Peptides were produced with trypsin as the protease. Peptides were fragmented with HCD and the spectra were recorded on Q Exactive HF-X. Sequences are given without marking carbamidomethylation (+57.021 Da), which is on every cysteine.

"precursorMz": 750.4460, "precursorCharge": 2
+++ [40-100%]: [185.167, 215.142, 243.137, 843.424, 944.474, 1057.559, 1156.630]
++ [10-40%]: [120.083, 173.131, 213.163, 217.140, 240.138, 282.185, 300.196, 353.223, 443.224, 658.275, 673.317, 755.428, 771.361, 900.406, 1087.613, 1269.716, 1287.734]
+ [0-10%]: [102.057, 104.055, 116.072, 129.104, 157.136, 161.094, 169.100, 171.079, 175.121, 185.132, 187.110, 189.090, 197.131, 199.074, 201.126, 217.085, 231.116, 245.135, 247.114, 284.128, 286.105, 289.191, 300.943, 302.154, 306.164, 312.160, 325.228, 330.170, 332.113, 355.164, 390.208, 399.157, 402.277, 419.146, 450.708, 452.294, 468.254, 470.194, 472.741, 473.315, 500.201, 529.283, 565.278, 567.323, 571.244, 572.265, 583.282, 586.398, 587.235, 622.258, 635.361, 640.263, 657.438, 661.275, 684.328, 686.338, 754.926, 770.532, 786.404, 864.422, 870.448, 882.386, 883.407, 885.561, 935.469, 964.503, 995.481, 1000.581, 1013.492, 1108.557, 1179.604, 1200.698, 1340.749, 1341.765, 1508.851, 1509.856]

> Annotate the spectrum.
185.167	a2
213.163	b2
1087.613	y11
1287.734	y13
1269.716	y13-H2O
300.196	b3
282.185	b3-H2O
657.438	y7
473.315	y5
201.126	y2-NH3
402.277	y4
1000.581	y10
1200.698	y12
586.398	y6
129.104	y1-H2O
289.191	y3
635.361	y13-H2O++

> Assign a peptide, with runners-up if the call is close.
1) IVSLSDDIALALAAK, probability 99%

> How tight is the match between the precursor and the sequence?
Calculated m/z 750.4376 implies an error of +11.2 ppm.

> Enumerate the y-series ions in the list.
y3, y4, y5, y6, y7, y10, y11, y12 and y13.

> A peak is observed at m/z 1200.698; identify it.
At m/z 1200.698 the ion is y12, which denotes the last 12 residues (LSDDIALALAAK), charge 1+.